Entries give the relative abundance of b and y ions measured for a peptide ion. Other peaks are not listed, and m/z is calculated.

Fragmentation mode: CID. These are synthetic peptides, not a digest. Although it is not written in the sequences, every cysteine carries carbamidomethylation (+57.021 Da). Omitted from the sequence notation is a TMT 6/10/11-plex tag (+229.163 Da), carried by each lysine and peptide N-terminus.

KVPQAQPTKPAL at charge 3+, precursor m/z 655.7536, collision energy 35
294.218 [30] b1 2+
300.192 [20] y3
329.228 [40] y4 2+
343.752 [70] b2 2+
428.279 [30] y6 2+
456.308 [130] b4 2+
491.826 [170] b5 2+
555.855 [999] b6 2+
587.428 [40] b1
604.382 [10] b7 2+
640.382 [50] y10 2+
686.497 [70] b2
758.497 [30] y5
833.535 [60] b9 2+
855.550 [320] y6
911.608 [20] b4
982.645 [30] b5
983.609 [30] y7
1054.646 [30] y8
1110.703 [40] b6
1279.757 [30] y10

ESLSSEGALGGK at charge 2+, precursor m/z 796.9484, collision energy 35
359.213 [230] b1
376.276 [130] y1
433.297 [150] y2
446.245 [260] b2
490.319 [679] y3
559.329 [240] b3
574.330 [10] y10 2+
603.403 [470] y4
617.846 [30] y11 2+
646.361 [320] b4
674.440 [120] y5
731.461 [999] y6
733.393 [250] b5
860.504 [180] y7
862.436 [529] b6
919.457 [220] b7
947.536 [370] y8
990.494 [599] b8
1034.568 [549] y9
1103.578 [490] b9
1147.652 [160] y10
1160.600 [110] b10
1217.621 [100] b11
1234.684 [310] y11

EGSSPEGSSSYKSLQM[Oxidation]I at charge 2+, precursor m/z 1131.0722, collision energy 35
590.298 [150] b4
816.394 [300] b6
827.920 [150] b12 2+
871.436 [250] b13 2+
927.978 [300] b14 2+
951.969 [100] y16 2+
960.447 [150] b8
964.570 [50] y6
992.007 [999] b15 2+
1047.479 [100] b9
1065.525 [400] b16 2+
1445.751 [150] y11
1654.832 [50] b12
1671.846 [100] y13
1902.932 [50] y16

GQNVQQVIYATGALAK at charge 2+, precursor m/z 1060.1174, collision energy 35
376.276 [999] y1
415.250 [86] b2
447.313 [228] y2
512.305 [29] y8 2+
529.293 [171] b3
560.397 [114] y3
628.362 [314] b4
631.434 [171] y4
688.456 [228] y5
746.440 [57] y12 2+
756.420 [257] b5
789.503 [542] y6
795.974 [314] y13 2+
852.996 [200] y14 2+
860.540 [400] y7
884.479 [428] b6
917.025 [57] y15 2+
983.547 [799] b7
1023.604 [628] y8
1096.631 [457] b8
1136.688 [542] y9
1235.756 [200] y10
1259.695 [257] b9
1330.732 [143] b10
1363.815 [342] y11
1431.779 [143] b11
1488.801 [57] b12
1491.873 [200] y12
1559.838 [228] b13
1590.942 [57] y13
1672.922 [114] b14
1704.985 [86] y14
1743.959 [171] b15

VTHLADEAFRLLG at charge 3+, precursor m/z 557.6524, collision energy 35
189.123 [15] y2
284.176 [393] b3 2+
302.207 [15] y3
329.239 [76] b1
340.718 [605] b4 2+
376.237 [605] b5 2+
403.232 [45] y7 2+
430.286 [182] b2
433.750 [999] b6 2+
458.309 [272] y4
460.745 [45] y8 2+
498.272 [787] b7 2+
533.790 [681] b8 2+
567.345 [757] b3
605.377 [378] y5
607.324 [106] b9 2+
621.336 [30] y11 2+
671.859 [45] y12 2+
676.414 [393] y6
680.429 [91] b4
685.375 [242] b10 2+
741.917 [817] b11 2+
751.466 [45] b5
798.459 [30] b12 2+
805.457 [287] y7
866.493 [15] b6
920.484 [515] y8
991.521 [409] y9
1104.605 [30] y10